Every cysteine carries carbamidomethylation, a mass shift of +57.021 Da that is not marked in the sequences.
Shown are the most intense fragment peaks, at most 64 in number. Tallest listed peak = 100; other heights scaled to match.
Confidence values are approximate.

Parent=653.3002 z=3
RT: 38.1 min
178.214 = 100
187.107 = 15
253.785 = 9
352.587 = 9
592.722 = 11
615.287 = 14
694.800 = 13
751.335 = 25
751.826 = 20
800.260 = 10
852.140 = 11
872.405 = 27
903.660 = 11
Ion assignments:
  694.800 y11++
  751.335 y12++ +L
  872.405 y13++ +K(gg)
  187.107 a2
Assignment: DVK(gg)LAEAHQQECCQK
Probability: 0.60
Observed mass: 1956.879 Da

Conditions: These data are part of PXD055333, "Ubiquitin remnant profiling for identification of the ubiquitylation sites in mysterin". The sample comes from Homo sapiens. Recorded for this sample: strain: HEK293T; material: cells; genotype: mysterin wild type overexpression; extract: K-ε-GG ubiquitin remnant peptide enrichment. Digestion: trypsin. These are HCD spectra acquired on Orbitrap Fusion Lumos.